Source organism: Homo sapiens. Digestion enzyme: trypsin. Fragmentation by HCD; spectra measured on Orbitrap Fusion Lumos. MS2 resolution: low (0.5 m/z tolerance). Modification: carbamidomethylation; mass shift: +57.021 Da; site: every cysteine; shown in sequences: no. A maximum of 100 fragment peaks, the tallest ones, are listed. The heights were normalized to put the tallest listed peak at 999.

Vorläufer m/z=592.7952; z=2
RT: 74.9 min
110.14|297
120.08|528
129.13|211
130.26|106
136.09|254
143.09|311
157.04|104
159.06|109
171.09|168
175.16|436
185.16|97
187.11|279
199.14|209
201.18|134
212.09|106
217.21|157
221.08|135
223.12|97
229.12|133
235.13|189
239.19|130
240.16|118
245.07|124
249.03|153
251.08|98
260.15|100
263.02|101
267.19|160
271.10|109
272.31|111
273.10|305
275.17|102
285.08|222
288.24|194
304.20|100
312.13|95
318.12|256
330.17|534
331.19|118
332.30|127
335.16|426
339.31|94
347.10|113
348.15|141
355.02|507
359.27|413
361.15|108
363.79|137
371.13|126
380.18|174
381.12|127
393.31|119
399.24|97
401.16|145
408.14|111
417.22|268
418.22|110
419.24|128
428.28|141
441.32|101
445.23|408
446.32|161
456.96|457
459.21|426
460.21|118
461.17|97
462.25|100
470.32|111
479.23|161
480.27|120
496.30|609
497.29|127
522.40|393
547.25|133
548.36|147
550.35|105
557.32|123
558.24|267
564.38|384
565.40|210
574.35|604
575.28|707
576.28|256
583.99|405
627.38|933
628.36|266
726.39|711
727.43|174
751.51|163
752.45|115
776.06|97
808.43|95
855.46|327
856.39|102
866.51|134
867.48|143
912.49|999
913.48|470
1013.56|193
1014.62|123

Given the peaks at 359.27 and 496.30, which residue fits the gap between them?
That is a gap of 137.03, so it matches histidine (H) (residue mass 137.06).

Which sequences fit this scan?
{"[Formyl]-IMGEVMHALR": "probable, 90%"}

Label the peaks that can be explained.
- 110.14: immonium H
- 175.16: y1
- 245.07: a2
- 273.10: b2
- 288.24: y2
- 312.13: b3-H2O
- 330.17: b3
- 359.27: y3
- 428.28: y7²⁺
- 456.96: y8²⁺
- 459.21: b4
- 460.21: b4 iso1
- 496.30: y4
- 497.29: y4 iso1
- 522.40: y9²⁺
- 558.24: b5
- 583.99: p-H2O²⁺
- 627.38: y5
- 628.36: y5 iso1
- 726.39: y6
- 727.43: y6 iso1
- 855.46: y7
- 856.39: y7 iso1
- 912.49: y8
- 913.48: y8 iso1

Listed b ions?
b2, b3, b4 and b5.

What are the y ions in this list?
y1, y2, y3, y4, y5, y6, y7, y8 and y9.